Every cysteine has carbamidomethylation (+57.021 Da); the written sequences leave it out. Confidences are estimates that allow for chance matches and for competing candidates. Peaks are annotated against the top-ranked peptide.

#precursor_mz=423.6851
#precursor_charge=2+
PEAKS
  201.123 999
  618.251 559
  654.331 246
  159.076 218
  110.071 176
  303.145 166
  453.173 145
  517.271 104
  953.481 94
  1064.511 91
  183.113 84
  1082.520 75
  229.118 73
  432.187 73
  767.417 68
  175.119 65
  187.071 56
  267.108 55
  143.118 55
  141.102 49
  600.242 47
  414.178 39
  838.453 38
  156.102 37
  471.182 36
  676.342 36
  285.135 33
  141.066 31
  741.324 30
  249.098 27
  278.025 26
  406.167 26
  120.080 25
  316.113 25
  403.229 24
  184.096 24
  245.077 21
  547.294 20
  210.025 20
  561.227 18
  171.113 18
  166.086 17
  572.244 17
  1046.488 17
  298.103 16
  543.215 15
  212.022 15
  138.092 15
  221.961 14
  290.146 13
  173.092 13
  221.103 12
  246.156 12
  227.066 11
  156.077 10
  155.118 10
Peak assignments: 166.086 (y1 +F), 303.145 (y2 +H), 432.187 (y3 +E), 561.227 (y4 +E), 618.251 (y5 +G), 229.118 (b2 +DL), 285.135 (y2-H2O), 414.178 (y3-H2O), 543.215 (y4-H2O), 600.242 (y5-H2O), 201.123 (a2), 143.118 (internal-LG-CO), 159.076 (internal-GE-CO), 171.113 (internal-LG), 187.071 (internal-GE), 249.098 (internal-EH-H2O), 267.108 (internal-EH), 298.103 (internal-GEE-H2O), 316.113 (internal-GEE), 453.173 (internal-GEEH), 110.071 (immonium H), 120.080 (immonium F)
Suggested sequence: DLGEEHF [99%]
PTMs: none; Molecular formula: C37H51N9O14; Calculated monoisotopic mass: 845.3555 Da; Error: +0.1 ppm; Share of listed intensity explained: 67%; Bonds covered: 5 of 6; Measured neutral mass: 845.356 Da; Stretches of unproven order: D1-L2

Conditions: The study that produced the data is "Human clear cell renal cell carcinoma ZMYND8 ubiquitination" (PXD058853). Sample source (organism): Homo sapiens. Sample conditions: strain: HEK293T; material: cell lysate immunoprecipitate; genotype: overexpression of tagged ZMYND8, ubiquitin and SPOP. The proteins were cleaved with trypsin. These spectra were measured on LTQ Orbitrap Elite. Processing: isotope clusters collapsed and converted to charge 1; other peaks left as measured.